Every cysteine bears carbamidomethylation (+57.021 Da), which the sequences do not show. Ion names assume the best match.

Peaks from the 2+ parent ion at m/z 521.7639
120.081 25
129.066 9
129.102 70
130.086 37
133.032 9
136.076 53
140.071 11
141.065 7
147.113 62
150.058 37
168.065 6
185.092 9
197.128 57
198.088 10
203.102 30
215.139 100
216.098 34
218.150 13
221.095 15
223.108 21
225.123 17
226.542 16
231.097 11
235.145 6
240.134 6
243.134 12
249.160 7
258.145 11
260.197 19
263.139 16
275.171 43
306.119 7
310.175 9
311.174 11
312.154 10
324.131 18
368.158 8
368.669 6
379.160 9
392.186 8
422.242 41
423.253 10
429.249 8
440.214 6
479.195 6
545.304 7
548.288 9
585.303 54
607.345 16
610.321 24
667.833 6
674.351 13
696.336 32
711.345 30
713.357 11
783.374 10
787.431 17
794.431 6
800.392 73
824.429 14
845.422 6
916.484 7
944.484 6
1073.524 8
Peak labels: 120.081: imm. F, 129.066: internal GA, 129.102: y1-H2O, 130.086: y1-NH3, 136.076: imm. Y, 147.113: y1, 198.088: internal SQ-H2O, 215.139: a2, 216.098: internal SQ, 218.150: y2, 225.123: b2-H2O, 243.134: b2, 258.145: y3-NH3, 275.171: y3, 312.154: b3-H2O, 368.158: internal YFG, 379.160: internal SQY, 392.186: y7-NH3^2, 422.242: y4, 440.214: b4-H2O, 585.303: y5, 696.336: y6-NH3, 713.357: y6, 783.374: y7-NH3, 800.392: y7
Candidate sequences: {"ELSQYFGAK": "99%"}
Modified residues: none
Formula: C48H71N11O15
Calculated mass: 1041.5131 Da
Precursor mass error: +0.1 ppm
Intensity explained: 59%
Backbone bonds with an ion: 7 of 8
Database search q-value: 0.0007
Source protein: Family 4 glycosyl hydrolase, alpha-galactosidase/6-phospho-beta-glucosidase (Ferpe_1126, H9UCI4)
Observed mass: 1041.513 Da
Stretches of unproven order: E1-L2

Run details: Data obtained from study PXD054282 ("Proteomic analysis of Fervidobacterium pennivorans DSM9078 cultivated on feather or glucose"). Organism(s): Fervidobacterium pennivorans DSM 9078. Conditions of this sample: strain: DSM 9078; genome: CP003260. Digestion: trypsin. Acquired on Orbitrap Exploris 480.